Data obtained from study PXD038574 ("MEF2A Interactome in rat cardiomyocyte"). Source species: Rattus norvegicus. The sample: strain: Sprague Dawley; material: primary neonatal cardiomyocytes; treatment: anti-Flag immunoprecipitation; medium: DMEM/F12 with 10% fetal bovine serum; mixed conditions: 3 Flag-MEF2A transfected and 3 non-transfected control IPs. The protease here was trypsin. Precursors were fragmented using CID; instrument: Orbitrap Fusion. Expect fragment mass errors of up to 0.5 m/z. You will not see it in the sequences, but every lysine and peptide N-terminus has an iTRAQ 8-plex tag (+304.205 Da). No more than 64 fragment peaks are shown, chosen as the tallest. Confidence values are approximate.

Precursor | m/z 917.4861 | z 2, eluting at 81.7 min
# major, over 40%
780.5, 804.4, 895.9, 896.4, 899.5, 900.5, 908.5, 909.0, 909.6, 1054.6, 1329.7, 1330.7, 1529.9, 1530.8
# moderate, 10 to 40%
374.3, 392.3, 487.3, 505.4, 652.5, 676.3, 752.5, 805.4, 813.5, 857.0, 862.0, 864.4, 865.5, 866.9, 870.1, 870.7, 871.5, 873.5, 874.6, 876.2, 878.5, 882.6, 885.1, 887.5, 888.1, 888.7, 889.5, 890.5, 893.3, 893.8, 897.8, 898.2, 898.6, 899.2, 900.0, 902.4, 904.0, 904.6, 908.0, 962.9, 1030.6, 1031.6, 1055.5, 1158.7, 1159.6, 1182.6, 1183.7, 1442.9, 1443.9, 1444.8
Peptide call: SIFQHIQSAQSQR (99%)
Mods: only the fixed ones
Elemental formula: C72[13C]7H128N25[15N]O24
Calculated mass: 1832.9800 Da
Mass error: -12.2 ppm
Matched intensity: 47%
Cleavages seen: 7 of 12
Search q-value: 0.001
Measured neutral mass: 1832.958 Da
Stretches of unproven order: H5-I6, S8-Q10, S11-R13
Peak labels: {"908.5": "parent-H2O^2", "899.5": "b5-H2O", "1329.7": "y11", "804.4": "y7", "1054.6": "y9", "780.5": "b4", "1330.7": "y11 13C", "1182.6": "y10", "1055.5": "y9 13C", "1030.6": "b6", "676.3": "y6", "805.4": "y7 13C", "1442.9": "y12", "1183.7": "y10 13C", "889.5": "a5", "1031.6": "b6 13C", "392.3": "b1", "652.5": "b3", "505.4": "b2", "1158.7": "b7", "752.5": "a4", "1444.8": "b10", "487.3": "b2-H2O", "1443.9": "y12 13C"}